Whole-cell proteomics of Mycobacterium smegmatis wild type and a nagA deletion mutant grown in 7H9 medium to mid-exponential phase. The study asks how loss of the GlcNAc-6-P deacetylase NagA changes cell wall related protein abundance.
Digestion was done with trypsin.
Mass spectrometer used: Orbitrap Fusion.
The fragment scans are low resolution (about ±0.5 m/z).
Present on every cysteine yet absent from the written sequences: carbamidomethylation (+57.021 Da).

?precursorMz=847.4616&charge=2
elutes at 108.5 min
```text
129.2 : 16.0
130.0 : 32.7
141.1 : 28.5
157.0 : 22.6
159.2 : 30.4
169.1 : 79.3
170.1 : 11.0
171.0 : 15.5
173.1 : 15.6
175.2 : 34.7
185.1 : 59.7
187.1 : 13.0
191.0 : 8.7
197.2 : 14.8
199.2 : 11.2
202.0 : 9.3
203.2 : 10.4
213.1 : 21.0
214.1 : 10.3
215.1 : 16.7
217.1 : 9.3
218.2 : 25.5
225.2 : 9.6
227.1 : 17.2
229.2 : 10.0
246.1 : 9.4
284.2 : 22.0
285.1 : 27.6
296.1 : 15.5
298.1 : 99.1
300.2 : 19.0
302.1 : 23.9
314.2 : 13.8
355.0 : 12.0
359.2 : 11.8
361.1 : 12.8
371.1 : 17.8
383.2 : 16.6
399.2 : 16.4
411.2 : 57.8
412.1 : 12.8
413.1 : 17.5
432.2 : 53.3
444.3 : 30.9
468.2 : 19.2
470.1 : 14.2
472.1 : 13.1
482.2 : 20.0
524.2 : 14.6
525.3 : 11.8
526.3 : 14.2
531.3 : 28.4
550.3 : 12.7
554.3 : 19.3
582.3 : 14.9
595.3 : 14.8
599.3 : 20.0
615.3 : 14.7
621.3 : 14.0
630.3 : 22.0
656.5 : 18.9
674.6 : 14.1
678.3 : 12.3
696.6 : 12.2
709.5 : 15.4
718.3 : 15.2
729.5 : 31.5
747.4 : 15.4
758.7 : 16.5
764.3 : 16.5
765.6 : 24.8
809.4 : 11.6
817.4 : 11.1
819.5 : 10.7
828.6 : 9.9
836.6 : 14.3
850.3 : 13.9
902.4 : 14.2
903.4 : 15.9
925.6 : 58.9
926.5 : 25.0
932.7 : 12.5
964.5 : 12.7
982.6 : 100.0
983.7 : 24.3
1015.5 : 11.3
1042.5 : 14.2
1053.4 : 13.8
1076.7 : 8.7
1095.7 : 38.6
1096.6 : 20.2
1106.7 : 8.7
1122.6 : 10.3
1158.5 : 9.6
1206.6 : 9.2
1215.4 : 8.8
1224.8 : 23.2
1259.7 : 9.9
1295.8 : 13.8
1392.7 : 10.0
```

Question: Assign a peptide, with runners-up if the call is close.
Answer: WDPAELGPVVADLLAK
Est. probability: 0.99

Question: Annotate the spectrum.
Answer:
218.2  y2
302.1  b2
314.2  y3-17
371.1  a3
399.2  b3
444.3  y4
470.1  b4
599.3  b5
630.3  y6
729.5  y7
828.6  y8
925.6  y9
926.5  y9 iso1
964.5  y10-18
982.6  y10
983.7  y10 iso1
1095.7  y11
1096.6  y11 iso1
1224.8  y12
1295.8  y13
1392.7  y14

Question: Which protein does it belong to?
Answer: Short-chain dehydrogenase/reductase SDR (MSMEI_5838, I7GF94), residues 276 to 291.

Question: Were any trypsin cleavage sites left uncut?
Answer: It has none.